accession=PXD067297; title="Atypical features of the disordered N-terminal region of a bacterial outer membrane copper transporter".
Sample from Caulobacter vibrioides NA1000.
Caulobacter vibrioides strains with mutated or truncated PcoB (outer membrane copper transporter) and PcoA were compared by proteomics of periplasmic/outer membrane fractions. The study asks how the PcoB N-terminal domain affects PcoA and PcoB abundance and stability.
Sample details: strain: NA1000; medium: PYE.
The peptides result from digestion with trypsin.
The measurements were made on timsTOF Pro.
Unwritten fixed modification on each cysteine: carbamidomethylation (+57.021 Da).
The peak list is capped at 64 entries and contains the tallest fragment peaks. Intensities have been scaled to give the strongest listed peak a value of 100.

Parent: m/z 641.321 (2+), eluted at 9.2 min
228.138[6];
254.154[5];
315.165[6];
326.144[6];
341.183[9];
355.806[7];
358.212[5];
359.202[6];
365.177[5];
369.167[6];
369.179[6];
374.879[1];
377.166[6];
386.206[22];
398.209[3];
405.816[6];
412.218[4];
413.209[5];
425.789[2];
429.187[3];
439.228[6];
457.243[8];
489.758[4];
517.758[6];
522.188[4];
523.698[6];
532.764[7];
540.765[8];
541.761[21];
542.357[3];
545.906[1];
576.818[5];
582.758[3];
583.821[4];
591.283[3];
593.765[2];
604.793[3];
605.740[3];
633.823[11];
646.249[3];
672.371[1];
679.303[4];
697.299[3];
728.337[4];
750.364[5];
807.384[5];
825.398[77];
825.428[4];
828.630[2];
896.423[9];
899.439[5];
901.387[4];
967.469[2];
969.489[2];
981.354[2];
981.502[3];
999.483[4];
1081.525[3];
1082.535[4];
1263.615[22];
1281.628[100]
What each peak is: 591.283 [y5] | 728.337 [y6] | 825.398 [y7] | 413.209 [y7^2] | 896.423 [y8] | 967.469 [y9] | 1081.525 [y10] | 315.165 [b3] | 386.206 [b4] | 457.243 [b5] | 807.384 [y7-H2O] | 369.179 [b4-NH3] | 439.228 [b5-H2O] | 1281.628 [precursor] | 1082.535 [y10 iso1]
Peptide: SLNAAPHSGYHK
Match confidence: high, 99%
Modified residues: none
Calculated mass: 1280.6262 Da
Intensity explained: 53%
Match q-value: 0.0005